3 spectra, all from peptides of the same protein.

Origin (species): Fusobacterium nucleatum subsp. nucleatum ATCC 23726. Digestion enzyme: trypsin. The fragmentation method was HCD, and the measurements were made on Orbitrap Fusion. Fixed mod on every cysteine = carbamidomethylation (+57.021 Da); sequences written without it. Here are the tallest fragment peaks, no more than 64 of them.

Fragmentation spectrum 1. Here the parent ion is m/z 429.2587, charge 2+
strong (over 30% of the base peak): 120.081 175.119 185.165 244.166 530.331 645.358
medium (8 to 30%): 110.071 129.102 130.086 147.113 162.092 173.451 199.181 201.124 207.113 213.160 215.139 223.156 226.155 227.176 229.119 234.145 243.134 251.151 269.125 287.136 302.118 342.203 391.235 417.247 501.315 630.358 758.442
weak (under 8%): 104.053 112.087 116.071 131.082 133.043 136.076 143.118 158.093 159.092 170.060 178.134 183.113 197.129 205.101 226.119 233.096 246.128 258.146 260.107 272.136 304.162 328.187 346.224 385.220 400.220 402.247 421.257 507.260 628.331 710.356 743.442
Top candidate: VIDLIER (confident, 99%)
Identified fragments:
ion	m/z
y1	175.119
y2	304.162
y3	417.247
y4	530.331
y5	645.358
y6	758.442
b2	213.160
b3	328.187
y1-NH3	158.093
y2-NH3	287.136
y3-NH3	400.220
y5-NH3	628.331
a2	185.165
internal IDL	342.203
R-NH3 immonium	112.087

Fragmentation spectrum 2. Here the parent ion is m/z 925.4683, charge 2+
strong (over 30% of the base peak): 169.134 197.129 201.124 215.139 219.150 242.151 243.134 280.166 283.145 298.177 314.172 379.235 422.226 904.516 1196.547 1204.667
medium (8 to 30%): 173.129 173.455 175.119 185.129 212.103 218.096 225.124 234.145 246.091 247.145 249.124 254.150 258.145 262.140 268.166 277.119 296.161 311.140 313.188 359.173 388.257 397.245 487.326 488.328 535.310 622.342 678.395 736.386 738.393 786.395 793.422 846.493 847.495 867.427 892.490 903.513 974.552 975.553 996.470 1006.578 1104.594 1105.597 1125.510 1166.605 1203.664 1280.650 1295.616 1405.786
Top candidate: ELALQVAEEMNSLSTSK (confident, 99%)
Identified fragments:
ion	m/z
y2	234.145
y4	422.226
y5	535.310
y6	622.342
y7	736.386
y8	867.427
y9	996.470
y10	1125.510
y11	1196.547
y12	1295.616
b2	243.134
b3	314.172
b2-H2O	225.124
b3-H2O	296.161
a2	215.139
internal ALQ	313.188

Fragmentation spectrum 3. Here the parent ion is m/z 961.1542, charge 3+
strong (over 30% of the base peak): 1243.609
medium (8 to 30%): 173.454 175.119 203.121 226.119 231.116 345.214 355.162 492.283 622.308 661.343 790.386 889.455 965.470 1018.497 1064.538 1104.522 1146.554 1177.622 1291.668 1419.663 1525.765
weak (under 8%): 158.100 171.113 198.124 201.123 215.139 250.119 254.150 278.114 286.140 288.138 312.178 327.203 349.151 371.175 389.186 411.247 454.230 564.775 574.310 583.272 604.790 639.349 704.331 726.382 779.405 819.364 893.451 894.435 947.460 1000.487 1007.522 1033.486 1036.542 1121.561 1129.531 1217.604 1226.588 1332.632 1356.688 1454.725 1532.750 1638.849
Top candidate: GIDINDLSHVINYAIPQEVESYVHR (confident, 99%)
Identified fragments:
ion	m/z
y1	175.119
y2	312.178
y3	411.247
y4	574.310
y5	661.343
y6	790.386
y7	889.455
y8	1018.497
y9	1146.554
y10	1243.609
y10++	622.308
y11	1356.688
b2	171.113
b3	286.140
b9	965.470
b10	1064.538
b11	1177.622
b12	1291.668
b13	1454.725
b14	1525.765
b15	1638.849
y8-H2O	1000.487
y9-NH3	1129.531
y9-H2O++	564.775
y10-NH3	1226.588
b9-H2O	947.460
a10	1036.542
internal PQ-CO	198.124
internal LS	201.123
internal PQ	226.119
internal NY-CO	250.119
internal NY	278.114
internal VIN	327.203
internal NYA	349.151
internal PQE	355.162
internal PQEV	454.230
internal PQEVE	583.272

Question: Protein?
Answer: RNA helicase (HMPREF0397_1226, D5RDE1).

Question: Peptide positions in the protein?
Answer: ELALQVAEEMNSLSTSK (87-103), VIDLIER (137-143), GIDINDLSHVINYAIPQEVESYVHR (309-333).

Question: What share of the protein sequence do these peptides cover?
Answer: They cover 9% of the protein, 49 of its 528 residues.